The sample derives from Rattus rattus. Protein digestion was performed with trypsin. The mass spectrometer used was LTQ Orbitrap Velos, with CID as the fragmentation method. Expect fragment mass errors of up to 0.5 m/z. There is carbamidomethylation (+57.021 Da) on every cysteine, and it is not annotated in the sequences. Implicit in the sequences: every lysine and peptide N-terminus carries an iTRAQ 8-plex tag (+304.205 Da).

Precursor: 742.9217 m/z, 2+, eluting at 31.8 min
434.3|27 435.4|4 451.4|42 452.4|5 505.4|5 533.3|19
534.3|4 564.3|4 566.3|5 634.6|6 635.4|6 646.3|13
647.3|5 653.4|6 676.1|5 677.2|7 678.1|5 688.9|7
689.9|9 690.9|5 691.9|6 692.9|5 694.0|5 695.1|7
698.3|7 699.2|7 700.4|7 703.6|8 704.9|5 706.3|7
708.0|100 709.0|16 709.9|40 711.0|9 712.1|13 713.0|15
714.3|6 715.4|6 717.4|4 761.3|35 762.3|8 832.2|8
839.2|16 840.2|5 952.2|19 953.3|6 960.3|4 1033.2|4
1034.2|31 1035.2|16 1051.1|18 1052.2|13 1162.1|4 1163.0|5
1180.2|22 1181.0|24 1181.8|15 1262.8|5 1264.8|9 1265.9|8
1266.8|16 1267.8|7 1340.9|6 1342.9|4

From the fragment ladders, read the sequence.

The precursor, m/z 742.9217 with charge state 2+, has neutral mass 1483.829 Da.

Take water plus a proton (19.018) as the start and read the y series from the C-terminus:
y1 451.4: +432.4 = K(+304.21)
y2 566.3: +114.9 = D
y3 653.4: +87.1 = S
y 839.2: +185.8 = tentatively W, or A + D, or E + G, or S + V, order unknown
y 952.2: +113.0 = L/I
Last y ion to MH+: 532.6 = tentatively D + L/I, or E + V, or M + P, or N + N, after taking off the terminal +304.21, order unknown

b series, read from the N-terminus, beginning at a proton (1.007):
b2 533.3: +532.3 = tentatively D + L/I, or E + V, or M + P, or N + N, after taking off the terminal +304.21, order unknown
b3 646.3: +113.0 = L/I
b4 761.3: +115.0 = D
b5 832.2: +70.9 = A
b7 1034.2: +202.0 = tentatively A + M, or D + S, or T + T, order unknown
Step from the final b ion to the whole peptide (MH+ - H2O): 432.6 = K(+304.21)

That gives [532.3]LDASDK; these steps do not settle the rest. Each L may be isoleucine.

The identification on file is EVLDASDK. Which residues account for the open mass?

532.3 Da is [iTRAQ8plex]-EV, whose residues add up to 532.316.
The peptide's calculated mass is 1483.834 Da.

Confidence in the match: high
Peak labels: 434.3 b1 or y1-NH3, 451.4 y1, 452.4 y1 iso1, 533.3 b2, 534.3 b2 iso1, 566.3 y2, 646.3 b3, 647.3 b3 iso1, 653.4 y3, 706.3 y4-H2O, 761.3 b4, 762.3 b4 iso1, 832.2 b5, 839.2 y5, 840.2 y5 iso1, 952.2 y6, 953.3 y6 iso1, 1034.2 b7, 1035.2 b7 iso1